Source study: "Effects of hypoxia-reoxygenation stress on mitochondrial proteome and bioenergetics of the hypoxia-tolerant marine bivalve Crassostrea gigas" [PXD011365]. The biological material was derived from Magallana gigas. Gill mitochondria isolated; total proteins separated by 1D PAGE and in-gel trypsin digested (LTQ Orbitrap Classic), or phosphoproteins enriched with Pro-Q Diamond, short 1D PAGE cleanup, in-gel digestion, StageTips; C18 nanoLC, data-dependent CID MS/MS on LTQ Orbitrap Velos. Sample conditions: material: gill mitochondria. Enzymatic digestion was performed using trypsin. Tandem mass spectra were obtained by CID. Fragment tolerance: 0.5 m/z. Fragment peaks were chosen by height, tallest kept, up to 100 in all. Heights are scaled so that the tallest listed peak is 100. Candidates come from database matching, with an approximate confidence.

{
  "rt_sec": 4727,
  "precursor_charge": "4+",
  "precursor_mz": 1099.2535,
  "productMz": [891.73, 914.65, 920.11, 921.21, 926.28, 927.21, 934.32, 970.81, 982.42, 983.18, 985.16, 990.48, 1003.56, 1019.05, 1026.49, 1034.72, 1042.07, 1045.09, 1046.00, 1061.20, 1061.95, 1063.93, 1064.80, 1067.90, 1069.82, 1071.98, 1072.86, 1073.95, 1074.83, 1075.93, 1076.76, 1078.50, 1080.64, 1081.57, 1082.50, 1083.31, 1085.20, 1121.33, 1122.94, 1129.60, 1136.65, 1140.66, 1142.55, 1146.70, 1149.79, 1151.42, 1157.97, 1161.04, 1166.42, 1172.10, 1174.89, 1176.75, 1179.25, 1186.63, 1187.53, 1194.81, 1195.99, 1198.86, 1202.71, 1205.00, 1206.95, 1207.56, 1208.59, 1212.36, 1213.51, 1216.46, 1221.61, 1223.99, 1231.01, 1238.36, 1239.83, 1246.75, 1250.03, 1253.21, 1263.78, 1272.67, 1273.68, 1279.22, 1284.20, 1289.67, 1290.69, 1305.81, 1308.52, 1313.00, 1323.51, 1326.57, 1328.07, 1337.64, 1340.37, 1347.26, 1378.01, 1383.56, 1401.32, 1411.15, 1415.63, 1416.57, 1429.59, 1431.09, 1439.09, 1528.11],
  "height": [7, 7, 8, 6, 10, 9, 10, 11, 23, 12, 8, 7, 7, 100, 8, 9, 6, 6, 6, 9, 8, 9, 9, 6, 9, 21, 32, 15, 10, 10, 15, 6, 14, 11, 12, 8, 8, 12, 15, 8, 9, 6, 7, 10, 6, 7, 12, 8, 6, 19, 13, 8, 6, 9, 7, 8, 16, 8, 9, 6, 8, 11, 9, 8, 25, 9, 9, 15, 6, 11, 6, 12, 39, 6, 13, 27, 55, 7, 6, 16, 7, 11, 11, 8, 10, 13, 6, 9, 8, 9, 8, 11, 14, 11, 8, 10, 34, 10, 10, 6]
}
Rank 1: DSNEASWTQVVDVMEFMSDATSIPILLDADTGYGNFNNAR (uncertain, 60%)
Observed mass: 4392.985 Da
Fragment ions:
1076.76	y20++
1272.67	b23++
1416.57	y26++